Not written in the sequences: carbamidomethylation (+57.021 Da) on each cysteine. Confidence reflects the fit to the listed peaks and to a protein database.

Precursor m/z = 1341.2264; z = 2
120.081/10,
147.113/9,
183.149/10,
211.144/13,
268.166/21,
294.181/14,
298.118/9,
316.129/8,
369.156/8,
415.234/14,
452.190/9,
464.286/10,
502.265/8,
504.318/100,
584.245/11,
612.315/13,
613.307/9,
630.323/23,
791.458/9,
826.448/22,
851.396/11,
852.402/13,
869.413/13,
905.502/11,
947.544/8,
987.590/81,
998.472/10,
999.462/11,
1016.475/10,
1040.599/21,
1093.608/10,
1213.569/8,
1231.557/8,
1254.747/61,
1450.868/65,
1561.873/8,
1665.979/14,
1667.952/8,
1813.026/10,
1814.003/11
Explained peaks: {"120.081": "imm(F)", "147.113": "y1", "183.149": "internal-IP-CO", "211.144": "internal-IP", "268.166": "internal-PGL", "294.181": "y2", "298.118": "b2-H2O", "316.129": "b2", "369.156": "b3-H2O", "415.234": "internal-PGLF", "464.286": "internal-PVPAV", "502.265": "internal-PGLFS", "504.318": "y4", "584.245": "b5-H2O", "630.323": "internal-PGLFSQ", "869.413": "b8", "987.590": "y9", "998.472": "b9-H2O", "999.462": "b9-NH3", "1016.475": "b9", "1040.599": "y20^2", "1213.569": "b11-H2O", "1254.747": "y12", "1450.868": "y14", "1813.026": "y17"}
Assignment: EWATNPGLFSQPVPAVPVSSIPLFK, high, 90%
Monoisotopic mass: 2680.4265 Da; Precursor mass error: +4.4 ppm; Share of listed intensity explained: 77%; Bond coverage: 10 of 24; From protein: NGFI-A-binding protein 2 (NAB2, Q15742); Species: Homo sapiens

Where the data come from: This sample is of Homo sapiens origin. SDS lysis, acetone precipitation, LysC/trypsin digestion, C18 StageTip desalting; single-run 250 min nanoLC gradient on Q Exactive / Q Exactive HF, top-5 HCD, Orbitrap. Recorded for this sample: material: cell line; strain: A2780CP70. The proteins underwent trypsin digestion. MS2 fragmentation method: HCD.